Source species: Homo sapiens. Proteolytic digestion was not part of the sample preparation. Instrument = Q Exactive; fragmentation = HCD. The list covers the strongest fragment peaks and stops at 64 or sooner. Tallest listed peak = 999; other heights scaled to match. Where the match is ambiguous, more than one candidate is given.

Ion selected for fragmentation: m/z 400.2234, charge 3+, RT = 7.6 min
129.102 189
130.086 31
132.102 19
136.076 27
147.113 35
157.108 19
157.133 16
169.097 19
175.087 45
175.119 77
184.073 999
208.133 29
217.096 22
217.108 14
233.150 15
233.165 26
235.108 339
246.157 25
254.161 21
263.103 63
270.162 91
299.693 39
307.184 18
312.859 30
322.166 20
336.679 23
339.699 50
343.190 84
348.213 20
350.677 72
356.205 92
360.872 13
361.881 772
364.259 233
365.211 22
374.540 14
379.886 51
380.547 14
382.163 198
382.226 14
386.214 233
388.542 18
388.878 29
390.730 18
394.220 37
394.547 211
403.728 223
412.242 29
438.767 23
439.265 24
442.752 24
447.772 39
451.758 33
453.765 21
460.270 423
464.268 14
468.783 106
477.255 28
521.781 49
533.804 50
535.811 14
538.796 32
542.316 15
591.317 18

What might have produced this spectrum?
DFLQRHRAR
Est. probability: 0.99

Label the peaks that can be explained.
y8+++ 361.881, y7-NH3++ 460.270, a2 235.108, y6-NH3++ 403.728, precursor-NH3+++ 394.547, y7++ 468.783, y4++ 270.162, y1 175.119, b2 263.103, y5-NH3++ 339.699, y8-NH3++ 533.804, precursor-H2O+++ 394.220, y7+++ 312.859, y6++ 412.242, b7++ 477.255, y2 246.157, y5++ 348.213, b5-NH3++ 322.166, y1-H2O 157.108, y8++ 542.316